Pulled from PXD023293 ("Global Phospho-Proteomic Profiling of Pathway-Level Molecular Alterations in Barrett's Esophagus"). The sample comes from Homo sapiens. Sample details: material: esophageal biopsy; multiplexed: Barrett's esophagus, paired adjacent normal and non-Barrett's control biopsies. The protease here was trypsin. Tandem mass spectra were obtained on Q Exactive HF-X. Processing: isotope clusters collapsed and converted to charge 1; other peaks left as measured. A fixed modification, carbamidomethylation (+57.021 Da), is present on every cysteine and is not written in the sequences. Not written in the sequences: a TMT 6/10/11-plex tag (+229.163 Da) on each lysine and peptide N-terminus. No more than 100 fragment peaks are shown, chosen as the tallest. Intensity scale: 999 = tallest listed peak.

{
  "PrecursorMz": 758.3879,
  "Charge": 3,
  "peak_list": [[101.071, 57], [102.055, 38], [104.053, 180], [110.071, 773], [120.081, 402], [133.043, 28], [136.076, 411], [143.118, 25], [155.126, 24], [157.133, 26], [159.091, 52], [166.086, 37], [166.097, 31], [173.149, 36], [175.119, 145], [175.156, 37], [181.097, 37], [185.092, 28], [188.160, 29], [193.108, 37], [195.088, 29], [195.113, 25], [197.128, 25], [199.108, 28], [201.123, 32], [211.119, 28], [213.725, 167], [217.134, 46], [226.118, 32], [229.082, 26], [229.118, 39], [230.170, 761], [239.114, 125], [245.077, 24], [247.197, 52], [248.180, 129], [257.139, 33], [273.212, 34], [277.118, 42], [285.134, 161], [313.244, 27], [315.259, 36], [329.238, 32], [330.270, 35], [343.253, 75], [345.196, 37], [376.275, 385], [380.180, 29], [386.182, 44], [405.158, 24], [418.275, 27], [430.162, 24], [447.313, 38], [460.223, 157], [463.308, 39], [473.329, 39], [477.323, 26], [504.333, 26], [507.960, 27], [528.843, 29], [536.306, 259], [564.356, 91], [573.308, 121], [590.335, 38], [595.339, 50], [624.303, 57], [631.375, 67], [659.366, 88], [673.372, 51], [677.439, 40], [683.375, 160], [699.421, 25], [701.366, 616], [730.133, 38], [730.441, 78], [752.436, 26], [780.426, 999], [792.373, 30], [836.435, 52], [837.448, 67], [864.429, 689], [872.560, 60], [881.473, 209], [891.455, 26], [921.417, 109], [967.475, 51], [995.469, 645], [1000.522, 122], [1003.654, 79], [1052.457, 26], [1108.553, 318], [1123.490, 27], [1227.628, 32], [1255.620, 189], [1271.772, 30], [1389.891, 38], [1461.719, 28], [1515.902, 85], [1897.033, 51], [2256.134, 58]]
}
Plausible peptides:
- DDLQYMIFHTPFCK, confident, 99%
PTMs: only the fixed ones
Chemical formula: C99[13C]8H159N21[15N]2O27S2
Mass error: -0.3 ppm
Intensity explained: 73%
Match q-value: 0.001
Source protein: Hydroxymethylglutaryl-CoA synthase, mitochondrial (HMGCS2, P54868)
Protein positions: 293-306
Organism: Homo sapiens
Observed mass: 2272.142 Da
Order taken from the database: none
Marked peaks: 780.426 y4, 110.071 imm(H), 230.170 tag ion, 864.429 b5, 995.469 b6, 701.366 b4, 136.076 imm(Y), 120.081 imm(F), 376.275 y1, 1108.553 b7, 536.306 y2, 881.473 y5, 1255.620 b8, 104.053 imm(M), 285.134 internal FH, 683.375 y3, 460.223 b2, 239.114 internal HT, 1000.522 y6-H2O, 573.308 b3, 101.071 imm(Q), 836.435 a5, 967.475 a6, 673.372 a4, 386.182 internal FHT, 229.118 internal DL, 345.196 b1, 181.097 internal TP-H2O, 257.139 internal FH-CO, 201.123 internal DL-CO, 1227.628 a8, 211.119 internal HT-CO, 133.043 imm(C(cam)), 199.108 internal TP, 405.158 internal PFC